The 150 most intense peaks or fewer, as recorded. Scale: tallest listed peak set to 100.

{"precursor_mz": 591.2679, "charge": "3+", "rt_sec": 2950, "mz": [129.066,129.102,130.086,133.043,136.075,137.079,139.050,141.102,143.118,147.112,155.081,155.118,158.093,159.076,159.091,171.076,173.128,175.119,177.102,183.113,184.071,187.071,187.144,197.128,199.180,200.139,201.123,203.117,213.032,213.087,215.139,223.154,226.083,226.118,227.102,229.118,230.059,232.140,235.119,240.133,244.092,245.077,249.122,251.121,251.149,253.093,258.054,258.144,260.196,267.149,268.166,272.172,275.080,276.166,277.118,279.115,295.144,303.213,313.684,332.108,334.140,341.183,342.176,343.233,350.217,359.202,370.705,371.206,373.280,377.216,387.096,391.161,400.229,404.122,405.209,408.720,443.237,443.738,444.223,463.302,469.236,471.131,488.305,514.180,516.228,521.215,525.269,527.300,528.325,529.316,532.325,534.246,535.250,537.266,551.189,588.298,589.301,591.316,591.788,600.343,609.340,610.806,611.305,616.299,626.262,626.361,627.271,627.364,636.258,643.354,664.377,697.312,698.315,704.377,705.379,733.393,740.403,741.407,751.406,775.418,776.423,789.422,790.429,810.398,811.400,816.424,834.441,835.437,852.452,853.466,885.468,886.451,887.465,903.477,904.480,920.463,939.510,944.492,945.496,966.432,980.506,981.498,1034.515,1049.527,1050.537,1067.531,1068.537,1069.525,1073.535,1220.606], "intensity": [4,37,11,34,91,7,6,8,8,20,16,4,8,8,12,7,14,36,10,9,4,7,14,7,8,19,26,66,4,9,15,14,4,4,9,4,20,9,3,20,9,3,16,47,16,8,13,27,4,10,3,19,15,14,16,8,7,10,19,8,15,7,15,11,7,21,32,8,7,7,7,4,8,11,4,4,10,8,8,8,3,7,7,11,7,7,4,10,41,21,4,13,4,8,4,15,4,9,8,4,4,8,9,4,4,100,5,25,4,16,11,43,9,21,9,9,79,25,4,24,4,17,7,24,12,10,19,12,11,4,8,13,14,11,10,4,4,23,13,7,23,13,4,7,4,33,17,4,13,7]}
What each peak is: y1 +R 175.119; y2 +P 272.172; y3 +Q 400.229; y4 +K 528.325; y5 +D 643.354; y6 +P 740.403; y6++ 370.705; y7 +F 887.465; y8 +G 944.492; y9 +E 1073.535; y9++ 537.266; y10 +F 1220.606; y10++ 610.806; b2 +C(+57.02)N 275.080; b3 +E 404.122; b4 +F 551.189; y1-NH3 158.093; b2-NH3 258.054; b3-NH3 387.096; a1 133.043; internal FEG 334.140; internal PDK 341.183; internal NEF 391.161; internal PDKQ 469.236; y6++ M+1 371.206; y10++ M+1 611.305; y6 M+1 741.407; y8 M+1 945.496
Leading candidate: C(+57.02)NEFFEGFPDKQPR at M+1
Certainty: high, 90%
Modifications: carbamidomethylation on C1 | Molecular formula: C79H111N21O24S | Matched intensity: 24% | Species: Homo sapiens | Stretches of unproven order: C1-N2

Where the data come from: The material is from Homo sapiens. Sample details: clinical group: rheumatoid arthritis; material: CD19+ B cells; treatment: tocilizumab; time: 4 months; method: LC-MS/MS Q Exactive. Ions fragmented via HCD.